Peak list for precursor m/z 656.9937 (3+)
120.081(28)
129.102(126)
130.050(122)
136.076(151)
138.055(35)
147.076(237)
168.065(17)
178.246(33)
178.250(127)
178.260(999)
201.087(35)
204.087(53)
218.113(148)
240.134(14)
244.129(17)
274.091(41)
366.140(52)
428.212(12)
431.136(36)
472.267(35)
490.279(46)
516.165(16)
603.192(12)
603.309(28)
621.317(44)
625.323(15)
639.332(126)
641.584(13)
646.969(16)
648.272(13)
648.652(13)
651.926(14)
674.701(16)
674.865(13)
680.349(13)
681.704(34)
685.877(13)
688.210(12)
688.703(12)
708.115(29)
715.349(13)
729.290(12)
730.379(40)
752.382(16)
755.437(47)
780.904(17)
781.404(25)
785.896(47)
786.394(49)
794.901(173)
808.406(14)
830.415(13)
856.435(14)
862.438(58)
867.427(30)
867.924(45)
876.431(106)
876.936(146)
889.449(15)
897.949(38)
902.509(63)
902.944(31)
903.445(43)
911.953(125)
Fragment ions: y1 147.076 | y2 218.113 | b6 755.437 | b7 902.509 | b12++ 730.379 | b13++ 794.901 | b14++ 876.431 | b15++ 911.953 | y1-NH3 130.050 | y2-NH3 201.087 | b2-H2O 240.134 | b13-H2O++ 785.896 | b13-NH3++ 786.394 | b14-H2O++ 867.427 | b14-NH3++ 867.924 | b15-H2O++ 902.944 | b15-NH3++ 903.445 | imm. F 120.081 | imm. Y 136.076 | b14++ 13C 876.936
Possible identities:
- EKRELVFKEDGQEYAQ 90%
Mods: none
Formula: C86H133N23O30
Precursor error: +0.2 ppm
Explained intensity: 42%
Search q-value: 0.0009
Stretches of unproven order: E1-V6, K8-Q12

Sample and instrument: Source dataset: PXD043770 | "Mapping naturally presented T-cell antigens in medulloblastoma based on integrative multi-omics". The specimen is from Homo sapiens. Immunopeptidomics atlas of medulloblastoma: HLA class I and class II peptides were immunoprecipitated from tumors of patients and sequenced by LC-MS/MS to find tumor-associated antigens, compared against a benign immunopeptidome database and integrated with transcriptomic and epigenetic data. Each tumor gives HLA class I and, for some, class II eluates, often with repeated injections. Conditions of this sample: material: brain tumor tissue; clinical group: medulloblastoma; extract: HLA class II immunoprecipitation (Tü39 and L243). Protease: none. Instrument: Orbitrap Fusion Lumos; fragmentation: HCD.